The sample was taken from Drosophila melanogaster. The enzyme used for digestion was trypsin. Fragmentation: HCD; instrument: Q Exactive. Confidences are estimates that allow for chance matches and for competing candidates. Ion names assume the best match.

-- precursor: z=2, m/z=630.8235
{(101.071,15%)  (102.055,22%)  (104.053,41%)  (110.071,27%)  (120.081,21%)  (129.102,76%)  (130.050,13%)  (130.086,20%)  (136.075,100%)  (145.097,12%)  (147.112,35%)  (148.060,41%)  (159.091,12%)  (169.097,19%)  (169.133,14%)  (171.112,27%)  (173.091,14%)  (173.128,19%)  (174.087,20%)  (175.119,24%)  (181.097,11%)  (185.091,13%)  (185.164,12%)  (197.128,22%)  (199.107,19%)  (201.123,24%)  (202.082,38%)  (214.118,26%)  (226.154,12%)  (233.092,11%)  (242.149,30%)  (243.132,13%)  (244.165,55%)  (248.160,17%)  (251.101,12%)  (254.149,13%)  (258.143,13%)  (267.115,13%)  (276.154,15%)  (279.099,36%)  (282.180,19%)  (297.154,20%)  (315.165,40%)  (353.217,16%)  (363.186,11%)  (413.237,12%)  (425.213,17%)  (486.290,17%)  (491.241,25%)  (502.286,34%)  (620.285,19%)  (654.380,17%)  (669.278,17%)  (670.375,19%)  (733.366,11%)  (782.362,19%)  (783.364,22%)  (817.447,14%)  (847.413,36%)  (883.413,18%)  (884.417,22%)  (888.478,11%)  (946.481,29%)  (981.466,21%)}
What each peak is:
m/z 147.112: y1
m/z 248.160: y2
m/z 363.186: y3
m/z 491.241: y4
m/z 620.285: y5
m/z 733.366: y6
m/z 847.413: y7
m/z 946.481: y8
m/z 202.082: b2
m/z 315.165: b3
m/z 129.102: y1-H2O
m/z 130.086: y1-NH3
m/z 297.154: b3-H2O
m/z 174.087: a2
m/z 101.071: immonium Q
m/z 102.055: immonium E
Proposed peptide: NSLVNIEQDTK
ID confidence: 99%
Lower-ranked matches: none
Modified residues: none
Share of listed intensity explained: 30%
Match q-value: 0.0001
Species: Drosophila melanogaster
Measured neutral mass: 1259.632 Da
Residues whose order the peaks leave open: N1-S2